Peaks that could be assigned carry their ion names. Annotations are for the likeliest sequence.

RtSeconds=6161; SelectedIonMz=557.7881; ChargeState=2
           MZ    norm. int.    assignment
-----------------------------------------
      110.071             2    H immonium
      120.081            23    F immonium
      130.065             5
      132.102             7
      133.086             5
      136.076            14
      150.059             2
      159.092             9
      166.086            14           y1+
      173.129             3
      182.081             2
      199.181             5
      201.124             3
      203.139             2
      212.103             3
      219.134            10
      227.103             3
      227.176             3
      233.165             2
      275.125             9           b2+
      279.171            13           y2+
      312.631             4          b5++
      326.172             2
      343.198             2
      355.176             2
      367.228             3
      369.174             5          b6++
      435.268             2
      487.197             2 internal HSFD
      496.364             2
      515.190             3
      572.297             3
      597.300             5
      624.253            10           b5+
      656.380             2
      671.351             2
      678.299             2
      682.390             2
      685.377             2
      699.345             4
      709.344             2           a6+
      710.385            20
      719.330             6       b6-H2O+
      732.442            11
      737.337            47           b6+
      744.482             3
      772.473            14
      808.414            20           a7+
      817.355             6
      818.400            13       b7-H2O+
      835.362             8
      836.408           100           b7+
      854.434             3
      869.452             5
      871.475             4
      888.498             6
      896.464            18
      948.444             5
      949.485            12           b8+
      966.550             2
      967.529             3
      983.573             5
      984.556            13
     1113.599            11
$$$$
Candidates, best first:
* HHSFDLVIF 0.99
Molecular formula: C54H75N13O13; Calculated monoisotopic mass: 1113.5607 Da; Bonds covered: 5 of 8; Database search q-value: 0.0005; Source protein: Leucine-rich repeat serine/threonine-protein kinase 2 (LRRK2, Q5S007); Protein positions: 668-676; Measured neutral mass: 1113.562 Da; Order not shown by the fragments: S3-D5

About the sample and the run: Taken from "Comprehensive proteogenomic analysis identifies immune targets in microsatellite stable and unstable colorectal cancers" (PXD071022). Material from Homo sapiens was analysed. Recorded for this sample: material: primary tumor tissue (colon); clinical group: colorectal adenocarcinoma; extract: HLA class I peptides (W6/32 immunoprecipitation). The analysis was done without digesting the sample with a protease. Instrument: Orbitrap Ascend.